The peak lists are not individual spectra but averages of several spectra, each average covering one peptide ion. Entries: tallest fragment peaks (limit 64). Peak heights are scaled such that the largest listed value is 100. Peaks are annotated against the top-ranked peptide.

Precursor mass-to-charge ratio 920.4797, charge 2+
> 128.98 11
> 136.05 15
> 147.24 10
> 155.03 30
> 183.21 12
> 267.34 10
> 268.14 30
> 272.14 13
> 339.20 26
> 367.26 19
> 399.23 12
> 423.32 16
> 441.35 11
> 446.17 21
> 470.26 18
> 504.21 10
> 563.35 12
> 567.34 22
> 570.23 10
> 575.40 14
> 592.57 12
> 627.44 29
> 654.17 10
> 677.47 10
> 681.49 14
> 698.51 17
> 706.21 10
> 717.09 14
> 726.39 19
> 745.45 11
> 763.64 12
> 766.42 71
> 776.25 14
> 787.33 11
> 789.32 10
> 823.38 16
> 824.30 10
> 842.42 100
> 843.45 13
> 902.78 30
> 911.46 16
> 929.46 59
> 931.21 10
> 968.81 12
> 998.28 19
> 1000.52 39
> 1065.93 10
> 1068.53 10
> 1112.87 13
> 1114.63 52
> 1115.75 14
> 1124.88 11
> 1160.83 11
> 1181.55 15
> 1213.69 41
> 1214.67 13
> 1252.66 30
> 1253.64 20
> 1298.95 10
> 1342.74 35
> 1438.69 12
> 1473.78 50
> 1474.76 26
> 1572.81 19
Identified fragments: 147.24 = y1, 446.17 = y4, 575.40 = y5, 745.45 = y7, 842.42 = y8, 929.46 = y9, 1000.52 = y10, 1114.63 = y11, 1213.69 = y12, 1342.74 = y13, 1473.78 = y14, 1572.81 = y15, 155.03 = b2, 268.14 = b3, 367.26 = b4, 627.44 = b6, 726.39 = b7, 823.38 = b8-NH3, 339.20 = a4, 470.26 = a5, 824.30 = b8-NH3 isotope, 1115.75 = y11 isotope, 1214.67 = y12 isotope, 1474.76 = y14 isotope
Match: GPLVMEVNASPGLEGIEK
Conf.: firm, 99%
Chemical formula: C80H134N20O27S
Monoisotopic mass: 1838.9448 Da
Matched intensity: 54%
Bond coverage: 13 of 17
Protein match: Ribosomal protein bS6--L-glutamate ligase (rimK, P0C0U4)
Stretches of unproven order: G1-P2, G12-L13, G15-E17

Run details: The biological material was derived from Escherichia coli. Fragmentation type: HCD. Low-resolution MS/MS; allow 0.5 m/z on fragment masses.